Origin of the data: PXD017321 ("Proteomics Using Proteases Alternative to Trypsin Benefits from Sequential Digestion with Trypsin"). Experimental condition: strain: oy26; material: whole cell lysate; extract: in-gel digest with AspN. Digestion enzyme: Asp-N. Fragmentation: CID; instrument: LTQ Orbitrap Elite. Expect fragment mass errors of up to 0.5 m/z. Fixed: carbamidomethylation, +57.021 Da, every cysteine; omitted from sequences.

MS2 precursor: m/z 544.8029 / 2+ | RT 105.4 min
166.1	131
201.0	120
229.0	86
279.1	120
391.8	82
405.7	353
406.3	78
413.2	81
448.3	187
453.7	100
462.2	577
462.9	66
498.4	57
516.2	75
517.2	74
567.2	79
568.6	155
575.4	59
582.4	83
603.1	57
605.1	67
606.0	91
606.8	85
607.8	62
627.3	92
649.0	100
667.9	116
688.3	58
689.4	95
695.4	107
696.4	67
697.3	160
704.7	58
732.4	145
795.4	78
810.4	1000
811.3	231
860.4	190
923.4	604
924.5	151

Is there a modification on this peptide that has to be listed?
No reportable modification.

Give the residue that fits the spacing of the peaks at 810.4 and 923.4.
The gap equals 113.0 and corresponds to leucine or isoleucine (L/I), which has a residue mass of 113.1.

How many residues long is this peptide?
9 amino acid residues.

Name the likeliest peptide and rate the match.
DIKPENLLF
Probability: 0.85
Runners-up: DLKPENILF - 0.15

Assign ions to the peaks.
810.4 b7, 923.4 b8, 462.2 b8++, 405.7 b7++, 811.3 b7 13C, 860.4 y7, 697.3 b6, 924.5 b8 13C, 732.4 y6, 166.1 y1, 201.0 a2, 279.1 y2, 229.0 b2

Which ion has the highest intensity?
m/z 810.4: b7, the first 7 residues (DIKPENL), charge 1+.

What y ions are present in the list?
y1, y2, y6 and y7.

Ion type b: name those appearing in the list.
b2, b6, b7 and b8.

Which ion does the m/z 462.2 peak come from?
m/z: 462.2 | Ion: b8++ | Description: the first 8 residues (DIKPENLL), charge 2+